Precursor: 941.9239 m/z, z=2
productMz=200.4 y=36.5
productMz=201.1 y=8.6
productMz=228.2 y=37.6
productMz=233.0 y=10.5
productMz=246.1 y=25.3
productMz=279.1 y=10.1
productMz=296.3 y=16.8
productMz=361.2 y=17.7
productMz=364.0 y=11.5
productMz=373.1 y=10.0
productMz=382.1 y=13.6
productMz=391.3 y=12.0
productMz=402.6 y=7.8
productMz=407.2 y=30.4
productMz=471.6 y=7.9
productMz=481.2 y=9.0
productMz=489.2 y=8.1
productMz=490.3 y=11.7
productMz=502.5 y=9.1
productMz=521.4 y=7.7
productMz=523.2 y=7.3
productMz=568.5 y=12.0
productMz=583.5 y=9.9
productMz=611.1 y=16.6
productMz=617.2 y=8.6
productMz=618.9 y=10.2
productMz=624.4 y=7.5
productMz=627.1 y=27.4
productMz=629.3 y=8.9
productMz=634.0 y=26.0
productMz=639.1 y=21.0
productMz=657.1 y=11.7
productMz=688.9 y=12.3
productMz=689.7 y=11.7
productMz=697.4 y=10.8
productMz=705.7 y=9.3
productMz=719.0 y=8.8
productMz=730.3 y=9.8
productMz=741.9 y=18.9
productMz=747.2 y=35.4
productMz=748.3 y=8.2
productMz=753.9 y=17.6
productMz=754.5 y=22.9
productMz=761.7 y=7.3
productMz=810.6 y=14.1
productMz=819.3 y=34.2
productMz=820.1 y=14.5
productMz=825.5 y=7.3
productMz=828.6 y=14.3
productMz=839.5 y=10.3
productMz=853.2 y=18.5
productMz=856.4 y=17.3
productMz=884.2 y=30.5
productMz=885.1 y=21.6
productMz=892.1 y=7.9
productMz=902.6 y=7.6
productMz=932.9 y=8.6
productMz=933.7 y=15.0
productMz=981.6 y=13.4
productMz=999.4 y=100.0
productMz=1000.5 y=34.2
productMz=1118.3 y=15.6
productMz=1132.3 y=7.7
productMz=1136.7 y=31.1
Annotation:
246.1: y2
361.2: y3
490.3: y4
627.1: y5
999.4: y8
1136.7: y9
228.2: b2
634.0: b5
747.2: b6
884.2: b7
697.4: b11++
761.7: b12++
1118.3: y9-H2O
373.1: b3-H2O
617.2: b5-NH3
730.3: b6-NH3
819.3: b13++ or y13-H2O++
932.9: precursor-H2O++
748.3: b6 M+1
885.1: b7 M+1
1000.5: y8 M+1
Top hit: NIYDQLHPC(cam)DHEDVK (confidence 99%)
Molecular formula: C80H119N23O28S
Calculated monoisotopic mass: 1881.8316 Da
Share of listed intensity explained: 48%
Protein: Sporulation kinase A (kinA, P16497)
Location: 311-325
Organism: Bacillus subtilis
Order taken from the database: N1-I2, Y3-Q5, P8-D10, V14-K15

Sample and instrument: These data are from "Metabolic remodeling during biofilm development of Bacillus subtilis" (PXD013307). Taxonomy: Bacillus subtilis subsp. subtilis NCIB 3610 = ATCC 6051 = DSM 10. Sample conditions: strain: NCIB 3610; material: pellicle biofilm cells; time: 32 h. Proteins were subjected to digestion with trypsin. Acquired with HCD fragmentation. The fragment scans are low resolution (about ±0.5 m/z).